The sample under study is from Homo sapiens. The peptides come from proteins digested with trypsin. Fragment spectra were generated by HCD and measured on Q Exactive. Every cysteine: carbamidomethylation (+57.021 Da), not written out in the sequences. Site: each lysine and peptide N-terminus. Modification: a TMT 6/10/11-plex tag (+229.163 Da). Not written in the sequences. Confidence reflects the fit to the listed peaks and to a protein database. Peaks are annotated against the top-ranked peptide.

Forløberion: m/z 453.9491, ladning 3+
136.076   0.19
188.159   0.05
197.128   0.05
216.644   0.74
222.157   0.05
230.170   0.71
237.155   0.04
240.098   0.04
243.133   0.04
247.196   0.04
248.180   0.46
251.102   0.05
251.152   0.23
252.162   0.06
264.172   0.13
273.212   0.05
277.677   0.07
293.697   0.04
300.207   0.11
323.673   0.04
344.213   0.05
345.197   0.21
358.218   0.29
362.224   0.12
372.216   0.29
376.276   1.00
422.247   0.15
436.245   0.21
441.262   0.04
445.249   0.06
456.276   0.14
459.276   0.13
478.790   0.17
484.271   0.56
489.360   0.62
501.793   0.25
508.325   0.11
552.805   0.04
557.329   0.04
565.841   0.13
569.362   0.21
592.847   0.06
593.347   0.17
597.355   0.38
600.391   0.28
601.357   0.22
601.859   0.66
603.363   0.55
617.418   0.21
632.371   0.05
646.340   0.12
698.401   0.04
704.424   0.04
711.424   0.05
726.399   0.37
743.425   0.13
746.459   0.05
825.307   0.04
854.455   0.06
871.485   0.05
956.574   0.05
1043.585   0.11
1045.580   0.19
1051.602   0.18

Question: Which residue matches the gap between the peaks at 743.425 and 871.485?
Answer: The gap is 128.060, which matches glutamine (Q), residue mass 128.059.

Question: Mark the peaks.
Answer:
376.276,y1 +K
489.360,y2 +L
617.418,y3 +Q
746.459,y4 +E
508.325,y6++ +RL
345.197,b1 +D
251.152,b2++ +R
743.425,b4 +LE
372.216,b4++
871.485,b5 +Q
436.245,b5++
600.391,y3-NH3
484.271,b2-NH3
597.355,b3-NH3
726.399,b4-NH3
854.455,b5-NH3
230.170,intact tag

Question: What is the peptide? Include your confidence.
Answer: DRLEQLK - confident